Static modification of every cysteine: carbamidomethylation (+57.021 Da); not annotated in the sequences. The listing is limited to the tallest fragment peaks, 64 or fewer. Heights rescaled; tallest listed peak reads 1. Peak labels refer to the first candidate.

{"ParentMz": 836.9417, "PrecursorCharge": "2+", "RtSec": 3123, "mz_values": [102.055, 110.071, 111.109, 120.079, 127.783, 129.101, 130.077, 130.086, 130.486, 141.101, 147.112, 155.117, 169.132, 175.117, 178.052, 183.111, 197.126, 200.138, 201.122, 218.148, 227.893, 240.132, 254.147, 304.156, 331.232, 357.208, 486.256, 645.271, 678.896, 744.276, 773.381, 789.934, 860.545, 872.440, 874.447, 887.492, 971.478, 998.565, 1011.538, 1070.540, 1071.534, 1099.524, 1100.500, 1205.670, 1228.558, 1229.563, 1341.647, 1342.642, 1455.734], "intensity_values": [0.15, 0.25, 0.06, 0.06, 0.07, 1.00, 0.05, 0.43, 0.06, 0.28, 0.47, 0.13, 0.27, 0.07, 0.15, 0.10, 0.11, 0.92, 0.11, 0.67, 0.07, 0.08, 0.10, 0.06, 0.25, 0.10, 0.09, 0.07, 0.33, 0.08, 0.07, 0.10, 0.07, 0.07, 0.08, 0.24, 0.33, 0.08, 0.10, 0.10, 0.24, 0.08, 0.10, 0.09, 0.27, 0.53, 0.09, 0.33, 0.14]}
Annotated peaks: y1 = 147.112, y2 = 218.148, y3 = 331.232, y8 = 874.447, b9 = 971.478, b10 = 1100.500, b11 = 1229.563, b12 = 1342.642, b13 = 1455.734, y1-18 = 129.101, y1-17 = 130.086, y2-18 = 200.138, y2-17 = 201.122, immonium E = 102.055
Top candidate: ASELRELGN[+0.9840]EELLAK
Confidence: good, 90%
Mods: deamidation on N9; Elemental formula: C71H121N19O27; Calculated monoisotopic mass: 1671.8679 Da; Error: +0.5 ppm; Share of listed intensity explained: 57%; Bond coverage: 7 of 14; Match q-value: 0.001; Taxon: Streptomyces coelicolor; Precursor neutral mass: 1671.869 Da; Stretches of unproven order: A1-L7, G8-N9

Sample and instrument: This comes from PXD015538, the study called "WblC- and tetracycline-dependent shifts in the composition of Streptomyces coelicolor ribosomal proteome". Sample origin: Streptomyces coelicolor A3(2). YEME cultures treated with 0.25 µg/ml tetracycline for 2 h; 70S ribosomes purified by sucrose gradient, urea denatured, reduced, alkylated, trypsin digested, C18 cleaned; nanoLC C18 100 min gradient, Q Exactive HCD, label-free quantification in MaxQuant. Experimental condition: strain: A3(2); material: 70S ribosome fraction; genotype: wblC deletion mutant; treatment: tetracycline; dose: 0.25 µg/ml; time: 2 h. Cleavage enzyme: trypsin. The fragmentation method was HCD, and the measurements were made on Q Exactive.